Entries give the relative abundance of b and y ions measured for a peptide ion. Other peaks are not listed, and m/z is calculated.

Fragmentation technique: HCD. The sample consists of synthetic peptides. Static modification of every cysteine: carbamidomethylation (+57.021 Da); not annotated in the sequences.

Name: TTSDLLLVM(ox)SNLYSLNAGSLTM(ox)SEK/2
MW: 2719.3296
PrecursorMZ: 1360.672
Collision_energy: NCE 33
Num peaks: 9
147.1128 539 y1
405.1616 495 b4
518.2457 887 b5
611.2705 735 y5
631.3297 666 b6
868.4081 851 y8
1053.4882 999 y10
1166.5721 523 y11
1253.6042 771 y12

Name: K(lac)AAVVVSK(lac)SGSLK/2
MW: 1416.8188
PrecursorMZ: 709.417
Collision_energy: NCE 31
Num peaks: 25
147.1128 99 y1
260.1969 22 y2
272.1605 455 b2
343.1976 999 b3
347.2289 21 y3
404.2504 71 y4
439.2531 9 y8(2+)
442.2660 283 b4
488.7873 2 y9(2+)
491.2824 149 y5
536.3058 3 b10(2+)
541.3344 83 b5
573.8401 1 y11(2+)
640.4028 30 b6
691.3985 102 y6
727.4349 8 b7
778.4305 319 y7
877.4989 463 y8
976.5673 629 y9
1014.5830 4 b9
1075.6357 260 y10
1146.6729 419 y11
1158.6365 2 b11
1217.7100 98 y12
1271.7206 1 b12

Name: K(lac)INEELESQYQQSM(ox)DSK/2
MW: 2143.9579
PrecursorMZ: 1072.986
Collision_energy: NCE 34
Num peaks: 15
147.1128 127 y1
234.1448 539 y2
314.2074 769 b2
349.1718 280 y3
428.2504 999 b3
496.2072 338 y4
557.2930 349 b4
583.2392 879 y5
686.3356 477 b5
711.2978 355 y6
839.3564 334 y7
1002.4197 593 y8
1217.5103 421 y10
1346.5529 292 y11
1459.6370 340 y12